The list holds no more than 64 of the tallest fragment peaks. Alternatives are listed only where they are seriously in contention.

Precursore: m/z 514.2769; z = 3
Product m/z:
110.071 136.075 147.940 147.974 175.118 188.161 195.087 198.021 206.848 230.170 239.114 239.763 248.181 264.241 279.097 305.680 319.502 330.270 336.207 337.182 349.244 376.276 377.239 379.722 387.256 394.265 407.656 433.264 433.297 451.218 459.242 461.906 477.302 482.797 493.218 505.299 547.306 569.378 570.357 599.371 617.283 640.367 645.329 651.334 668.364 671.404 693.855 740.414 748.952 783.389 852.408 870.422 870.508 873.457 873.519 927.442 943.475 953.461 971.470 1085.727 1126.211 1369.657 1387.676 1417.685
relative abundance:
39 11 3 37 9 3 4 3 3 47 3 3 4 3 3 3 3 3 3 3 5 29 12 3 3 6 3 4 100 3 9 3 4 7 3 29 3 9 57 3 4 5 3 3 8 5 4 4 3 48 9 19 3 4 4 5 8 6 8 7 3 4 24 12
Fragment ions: y1 +K[TMT6plex] (376.28) | y2 +G (433.30) | y3 +H (570.36) | y4 +T (671.40) | y4++ (336.21) | y5++ +S (379.72) | y6 +D (873.46) | b1 +[TMT6plex]-F (377.24) | b2 +Q (505.30) | b3 +Y (668.36) | b4 +D (783.39) | b5 +S (870.42) | b6 +T (971.47) | b3-NH3 (651.33) | b5-H2O (852.41) | b6-H2O (953.46) | a1 (349.24) | a2 (477.30) | a3 (640.37) | a6 (943.48) | HG internal (195.09) | TH internal (239.11) | YD internal (279.10) | immonium H (110.07) | immonium Y (136.08) | tag ion (230.17)
Best match: [TMT6plex]-FQYDSTHGK[TMT6plex]
Probability: 99%
Formula: C64[13C]8H107N15[15N]2O20
Theoretical neutral mass: 1539.8087 Da
Bonds covered: 8 of 8
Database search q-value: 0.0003
Measured neutral mass: 1539.809 Da
Order not fixed by the main ion series: none

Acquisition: The sample is from Canis lupus familiaris. Conditions of this sample: strain: MDCK-II. Digestion enzyme: trypsin. The experiment used Orbitrap Fusion Lumos as its mass spectrometer.